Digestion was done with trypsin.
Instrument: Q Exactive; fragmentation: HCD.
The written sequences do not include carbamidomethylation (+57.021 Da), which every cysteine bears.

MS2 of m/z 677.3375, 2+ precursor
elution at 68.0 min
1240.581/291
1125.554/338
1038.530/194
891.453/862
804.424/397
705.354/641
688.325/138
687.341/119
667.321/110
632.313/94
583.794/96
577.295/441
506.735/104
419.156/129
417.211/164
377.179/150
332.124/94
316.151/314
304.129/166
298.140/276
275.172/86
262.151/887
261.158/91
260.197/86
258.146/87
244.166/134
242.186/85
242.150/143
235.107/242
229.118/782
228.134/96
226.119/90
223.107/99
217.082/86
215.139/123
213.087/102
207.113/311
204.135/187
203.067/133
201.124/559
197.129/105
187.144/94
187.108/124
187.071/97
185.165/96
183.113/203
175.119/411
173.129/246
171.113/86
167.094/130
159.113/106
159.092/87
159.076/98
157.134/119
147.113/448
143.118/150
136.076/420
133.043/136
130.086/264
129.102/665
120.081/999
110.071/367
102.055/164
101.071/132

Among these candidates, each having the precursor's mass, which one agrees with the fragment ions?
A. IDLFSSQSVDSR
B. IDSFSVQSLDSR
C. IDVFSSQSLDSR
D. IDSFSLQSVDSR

(B)

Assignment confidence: very high
Matched peaks: 101.071 -> imm(Q), 120.081 -> imm(F), 159.113 -> internal SV-CO, 175.119 -> y_1, 187.108 -> internal SV, 201.124 -> a_2, 203.067 -> internal DS, 207.113 -> internal SF-CO, 228.134 -> internal VQ, 229.118 -> b_2, 235.107 -> internal SF, 262.151 -> y_2, 298.140 -> b_3-H2O, 316.151 -> b_3, 377.179 -> y_3, 577.295 -> y_5, 687.341 -> y_6-H2O, 688.325 -> y_6-NH3, 705.354 -> y_6, 804.424 -> y_7, 891.453 -> y_8, 1038.530 -> y_9, 1125.554 -> y_10, 1240.581 -> y_11